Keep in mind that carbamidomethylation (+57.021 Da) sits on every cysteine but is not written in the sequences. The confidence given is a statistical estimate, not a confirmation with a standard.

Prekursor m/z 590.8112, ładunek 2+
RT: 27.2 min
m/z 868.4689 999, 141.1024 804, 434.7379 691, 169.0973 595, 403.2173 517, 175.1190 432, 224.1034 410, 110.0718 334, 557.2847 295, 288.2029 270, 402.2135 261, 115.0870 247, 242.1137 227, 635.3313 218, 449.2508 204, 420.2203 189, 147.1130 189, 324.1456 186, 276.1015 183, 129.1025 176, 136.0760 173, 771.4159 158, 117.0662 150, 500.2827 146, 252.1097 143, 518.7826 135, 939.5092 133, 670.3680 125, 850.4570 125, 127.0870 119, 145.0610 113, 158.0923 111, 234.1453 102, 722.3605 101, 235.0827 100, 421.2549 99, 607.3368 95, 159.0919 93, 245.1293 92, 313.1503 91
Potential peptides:
#1 GSPAPTIHWSK [very high, 99%]
Mods: none
Calculated monoisotopic mass: 1179.6037 Da
Explained intensity: 72%
Cleavages seen: 9 of 10
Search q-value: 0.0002
Taxon: Homo sapiens
Observed mass: 1179.608 Da
Order taken from the database: G1-S2
Fragment ions:
imm(H) 110.0718
a_2 117.0662
y_1-H2O 129.1025
internal-PA-CO 141.1024
b_2 145.0610
y_1 147.1130
imm(W) 159.0919
internal-PA 169.0973
b_3-H2O 224.1034
y_2 234.1453
b_3 242.1137
b_4 313.1503
internal-HW 324.1456
y_3-H2O 402.2135
y_3 420.2203
y_7++ 434.7379
internal-PTIH 449.2508
y_9++ 518.7826
y_4 557.2847
internal-PTIHW 635.3313
y_5 670.3680
internal-PTIHWS 722.3605
y_6 771.4159
y_7-H2O 850.4570
y_7 868.4689
y_8 939.5092

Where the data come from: The sample originates from Homo sapiens. Experimental condition: material: brain microvessels; extract: tryptic peptides (FASP). The protein sample was treated with trypsin for digestion. Spectra from Q Exactive HF, fragmentation method HCD.